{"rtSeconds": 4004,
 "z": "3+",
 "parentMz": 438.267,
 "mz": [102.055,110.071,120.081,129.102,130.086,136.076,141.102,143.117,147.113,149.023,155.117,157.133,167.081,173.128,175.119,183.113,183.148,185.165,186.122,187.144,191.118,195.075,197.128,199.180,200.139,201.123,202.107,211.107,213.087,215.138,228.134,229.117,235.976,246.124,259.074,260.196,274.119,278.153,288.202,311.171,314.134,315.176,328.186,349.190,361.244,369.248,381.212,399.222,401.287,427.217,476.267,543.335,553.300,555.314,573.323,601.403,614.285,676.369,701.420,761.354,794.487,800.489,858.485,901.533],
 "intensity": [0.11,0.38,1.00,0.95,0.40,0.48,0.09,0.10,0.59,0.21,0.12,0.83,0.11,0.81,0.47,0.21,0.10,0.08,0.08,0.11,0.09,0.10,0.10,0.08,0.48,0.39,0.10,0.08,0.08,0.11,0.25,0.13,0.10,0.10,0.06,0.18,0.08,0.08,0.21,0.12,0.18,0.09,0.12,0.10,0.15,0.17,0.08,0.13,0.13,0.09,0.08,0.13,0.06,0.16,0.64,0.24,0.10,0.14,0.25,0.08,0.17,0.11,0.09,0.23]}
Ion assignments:
m/z 129.10: y1-H2O
m/z 130.09: y1-NH3
m/z 147.11: y1
m/z 157.13: a2
m/z 260.20: y2
m/z 314.13: int PDT
m/z 361.24: y3
m/z 427.22: int PDTL
m/z 476.27: y4
m/z 555.31: y5-H2O
m/z 573.32: y5
m/z 701.42: y6
m/z 800.49: y7
m/z 901.53: y8
Ranked matches:
1. ALNLTVKPDTLK (very high, 99%)
Modified residues: none
Elemental formula: C59H105N15O18
Explained intensity: 35%
Backbone bonds with an ion: 8 of 11
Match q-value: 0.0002
Observed mass: 1311.779 Da
Order taken from the database: A1-L4

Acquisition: Source organism: Schistosoma mansoni. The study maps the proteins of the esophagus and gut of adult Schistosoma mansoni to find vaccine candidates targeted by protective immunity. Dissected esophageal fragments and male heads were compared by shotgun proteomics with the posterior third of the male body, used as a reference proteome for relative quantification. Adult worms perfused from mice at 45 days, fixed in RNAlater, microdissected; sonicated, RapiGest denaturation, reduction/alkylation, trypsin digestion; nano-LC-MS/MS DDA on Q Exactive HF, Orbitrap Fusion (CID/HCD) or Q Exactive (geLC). Experimental condition: material: male head; time: adult, 45 days after mouse infection; sex: male. Cleavage enzyme: trypsin.